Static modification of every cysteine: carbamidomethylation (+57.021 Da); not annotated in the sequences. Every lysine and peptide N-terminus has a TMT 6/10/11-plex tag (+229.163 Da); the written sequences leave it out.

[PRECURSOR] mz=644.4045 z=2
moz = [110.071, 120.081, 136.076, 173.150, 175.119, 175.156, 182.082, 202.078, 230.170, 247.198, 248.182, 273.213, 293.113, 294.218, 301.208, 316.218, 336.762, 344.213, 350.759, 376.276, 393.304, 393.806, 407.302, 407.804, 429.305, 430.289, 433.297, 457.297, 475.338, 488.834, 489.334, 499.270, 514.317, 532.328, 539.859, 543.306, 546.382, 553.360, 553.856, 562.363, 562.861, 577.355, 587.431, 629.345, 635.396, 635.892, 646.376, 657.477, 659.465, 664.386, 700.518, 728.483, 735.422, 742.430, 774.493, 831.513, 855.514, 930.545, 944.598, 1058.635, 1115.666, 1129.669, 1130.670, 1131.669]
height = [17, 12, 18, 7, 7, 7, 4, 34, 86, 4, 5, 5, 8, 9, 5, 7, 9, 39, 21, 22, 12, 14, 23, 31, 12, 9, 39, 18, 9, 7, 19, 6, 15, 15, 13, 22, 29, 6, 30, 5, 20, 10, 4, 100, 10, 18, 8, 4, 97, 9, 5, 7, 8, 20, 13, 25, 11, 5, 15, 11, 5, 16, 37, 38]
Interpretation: NLGN(+0.98)LIGK, 99%
Molecular formula: C52[13C]8H104N12[15N]2O16; Calculated monoisotopic mass: 1286.7964 Da; Explained intensity: 50%; Cleavages seen: 7 of 7; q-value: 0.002; Order not fixed by the main ion series: none
Fragment assignments:
230.17,whole tag
316.22,a1
344.21,b1
376.28,y1
429.31,a2
433.30,y2
457.30,b2
514.32,b3
546.38,y3
629.35,b4
635.40,precursor-H2O++
635.89,precursor-NH3++
659.47,y4
742.43,b5
774.49,y5
831.51,y6
855.51,b6
944.60,y7

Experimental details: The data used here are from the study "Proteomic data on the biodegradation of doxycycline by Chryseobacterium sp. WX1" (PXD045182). This one is from Chryseobacterium sp. P567. Conditions of this sample: strain: WX1; material: cells; time: 24 h; medium: doxycycline degradation medium. The peptides result from digestion with trypsin. How were the spectra acquired? On Orbitrap Exploris 480, using HCD.